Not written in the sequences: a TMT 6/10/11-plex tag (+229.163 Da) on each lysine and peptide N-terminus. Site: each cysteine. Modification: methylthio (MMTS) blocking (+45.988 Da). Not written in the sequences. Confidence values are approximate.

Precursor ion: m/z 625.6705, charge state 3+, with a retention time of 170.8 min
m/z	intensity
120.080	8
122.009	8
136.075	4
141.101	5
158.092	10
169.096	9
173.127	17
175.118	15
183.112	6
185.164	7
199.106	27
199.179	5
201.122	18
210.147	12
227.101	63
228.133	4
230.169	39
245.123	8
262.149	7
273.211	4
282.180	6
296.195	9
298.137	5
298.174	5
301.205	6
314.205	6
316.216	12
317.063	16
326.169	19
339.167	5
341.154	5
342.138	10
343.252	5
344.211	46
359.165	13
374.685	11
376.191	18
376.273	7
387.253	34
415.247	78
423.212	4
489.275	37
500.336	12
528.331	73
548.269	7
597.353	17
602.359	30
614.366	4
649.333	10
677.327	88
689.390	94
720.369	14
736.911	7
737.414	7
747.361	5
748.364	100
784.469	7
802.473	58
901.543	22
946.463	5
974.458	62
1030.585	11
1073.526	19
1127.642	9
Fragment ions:
ion	m/z
internal AP-CO	141.101
y1-NH3	158.092
internal AP	169.096
internal IS-CO	173.127
y1	175.118
internal IS-H2O	183.112
internal PE-CO	199.106
internal IS	201.122
internal PE	227.101
internal IN	228.133
whole tag	230.169
y2-NH3	245.123
y2	262.149
internal ISL-H2O	296.195
internal APE	298.137
internal ISL	314.205
a1	316.216
internal PEV	326.169
b1	344.211
y3-NH3	359.165
y3	376.191
a2	387.253
b2	415.247
y4	489.275
a3	500.336
b3	528.331
y5	602.359
a4	649.333
b4	677.327
y6	689.390
a5	720.369
b5	748.364
y7-H2O	784.469
y7	802.473
y8	901.543
a7	946.463
b7	974.458
y9	1030.585
b8	1073.526
y10	1127.642
Candidate: NALCAPEVISLINSR (0.99)
Mods: only the fixed ones; Share of listed intensity explained: 87%; Bond coverage: 14 of 14; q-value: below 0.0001; Precursor neutral mass: 1873.990 Da; Order not shown by the fragments: none

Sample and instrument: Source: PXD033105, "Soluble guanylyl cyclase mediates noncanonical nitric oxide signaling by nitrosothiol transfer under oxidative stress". Species listed for the study: Mus musculus and Rattus norvegicus. The peptides result from digestion with trypsin. Measured on Q Exactive HF.